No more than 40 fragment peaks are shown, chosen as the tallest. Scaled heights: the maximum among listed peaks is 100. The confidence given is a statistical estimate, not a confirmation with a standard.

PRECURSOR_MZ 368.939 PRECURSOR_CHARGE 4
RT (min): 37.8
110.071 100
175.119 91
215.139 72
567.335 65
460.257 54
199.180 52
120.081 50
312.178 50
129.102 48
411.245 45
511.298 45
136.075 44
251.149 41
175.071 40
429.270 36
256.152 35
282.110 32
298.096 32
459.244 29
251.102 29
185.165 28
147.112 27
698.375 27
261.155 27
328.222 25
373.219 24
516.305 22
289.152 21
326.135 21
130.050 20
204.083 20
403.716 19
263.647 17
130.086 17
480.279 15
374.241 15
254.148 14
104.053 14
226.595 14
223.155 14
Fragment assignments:
m/z 175.119: y1
m/z 312.178: y2
m/z 411.245: y3
m/z 567.335: y5
m/z 698.375: y6
m/z 185.165: a2
m/z 104.053: immonium M
m/z 110.071: immonium H
Shortlist: {"VLHC[Carbamidomethyl]HQMGVVHR": "90%"}
Modified residues: carbamidomethylation on C4 | Formula: C62H101N23O15S2 | Monoisotopic mass: 1471.7289 Da | Intensity explained: 30% | Bonds covered: 5 of 11 | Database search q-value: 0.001 | Precursor neutral mass: 1471.727 Da

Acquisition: The sample is from Mus musculus. Experimental condition: genotype: wild type. Digestion protease: trypsin. Acquired on Q Exactive Plus with HCD.